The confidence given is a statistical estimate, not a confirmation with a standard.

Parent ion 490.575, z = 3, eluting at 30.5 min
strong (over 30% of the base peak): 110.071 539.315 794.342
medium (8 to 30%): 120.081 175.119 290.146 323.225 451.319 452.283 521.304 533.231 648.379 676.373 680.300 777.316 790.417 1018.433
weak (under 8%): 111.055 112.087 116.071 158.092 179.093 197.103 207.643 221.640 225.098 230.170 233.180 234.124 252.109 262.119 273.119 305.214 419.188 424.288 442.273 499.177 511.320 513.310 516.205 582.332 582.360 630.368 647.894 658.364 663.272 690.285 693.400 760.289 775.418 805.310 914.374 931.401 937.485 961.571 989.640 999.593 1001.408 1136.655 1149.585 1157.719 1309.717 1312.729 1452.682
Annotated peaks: 175.119 is y1, 290.146 is y2, 419.188 is y3, 533.231 is y4, 680.300 is y5, 794.342 is y6, 931.401 is y7, 1018.433 is y8, 452.283 is b1, 539.315 is b2, 676.373 is b3, 790.417 is b4, 937.485 is b5, 158.092 is y1-NH3, 273.119 is y2-NH3, 516.205 is y4-NH3, 663.272 is y5-NH3, 777.316 is y6-NH3, 914.374 is y7-NH3, 1001.408 is y8-NH3, 521.304 is b2-H2O, 658.364 is b3-H2O, 424.288 is a1, 511.320 is a2, 648.379 is a3, 197.103 is int. SH-CO, 225.098 is int. SH, 234.124 is int. NF-CO, 252.109 is int. HN, 262.119 is int. NF, 110.071 is Imm-H, 112.087 is Imm-R-NH3, 120.081 is Imm-F, 305.214 is cleaved tag
Suggested sequence: [TMTpro]-FSHNFNEDR, probability 99%
Molecular formula: C58[13C]7H93N17[15N]2O20; Calculated mass: 1468.7020 Da; Matched intensity: 81%; Bond coverage: 8 of 8; Species: Rattus norvegicus; Neutral mass: 1468.703 Da

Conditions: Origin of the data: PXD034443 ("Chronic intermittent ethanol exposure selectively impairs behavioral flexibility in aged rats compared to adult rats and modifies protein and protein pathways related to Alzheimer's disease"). Source organism: Rattus norvegicus. Hippocampus homogenized in 8 M urea/HEPES by sonication, reduced with TCEP, alkylated with iodoacetamide, trypsin digested; TMTpro labelled, fractionated, phosphopeptides enriched for phospho runs; analysed on Q Exactive HF. Experimental condition: material: hippocampus; time: aged (70 weeks old at start); tmt mix: ethanol gavage and water gavage rats; fraction: 23. For digestion, trypsin was used. Instrument for these spectra: Q Exactive HF.